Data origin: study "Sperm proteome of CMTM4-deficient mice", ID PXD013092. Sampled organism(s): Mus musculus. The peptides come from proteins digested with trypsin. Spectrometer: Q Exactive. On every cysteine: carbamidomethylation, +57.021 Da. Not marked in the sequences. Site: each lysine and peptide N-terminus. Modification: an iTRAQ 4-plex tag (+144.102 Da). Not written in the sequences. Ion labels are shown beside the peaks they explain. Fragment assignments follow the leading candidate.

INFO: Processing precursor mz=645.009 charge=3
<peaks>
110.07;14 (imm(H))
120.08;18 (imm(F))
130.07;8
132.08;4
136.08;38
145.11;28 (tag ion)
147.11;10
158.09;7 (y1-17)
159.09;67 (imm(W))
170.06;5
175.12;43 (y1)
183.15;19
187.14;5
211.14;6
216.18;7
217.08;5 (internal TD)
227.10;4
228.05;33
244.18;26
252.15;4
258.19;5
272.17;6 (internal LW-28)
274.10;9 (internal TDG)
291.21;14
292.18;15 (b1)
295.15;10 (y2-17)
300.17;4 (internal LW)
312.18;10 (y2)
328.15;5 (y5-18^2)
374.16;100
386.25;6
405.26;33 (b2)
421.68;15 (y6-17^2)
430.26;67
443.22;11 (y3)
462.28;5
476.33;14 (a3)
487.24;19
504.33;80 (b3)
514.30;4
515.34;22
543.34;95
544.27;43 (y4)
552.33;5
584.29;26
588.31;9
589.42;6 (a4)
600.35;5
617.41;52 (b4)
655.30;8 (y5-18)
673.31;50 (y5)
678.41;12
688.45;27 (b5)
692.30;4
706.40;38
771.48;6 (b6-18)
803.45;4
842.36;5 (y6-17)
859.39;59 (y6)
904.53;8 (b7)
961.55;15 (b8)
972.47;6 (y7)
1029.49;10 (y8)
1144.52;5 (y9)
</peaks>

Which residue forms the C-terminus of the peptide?
It is arginine (R).

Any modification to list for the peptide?
Negative.

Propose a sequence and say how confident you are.
#1 FLVLATDGLWETMHR - 99%

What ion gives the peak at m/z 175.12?
m/z 175.12 = y1; the last residue (R), charge 1+.

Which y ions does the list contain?
y1, y2, y3, y4, y5, y6, y7, y8 and y9.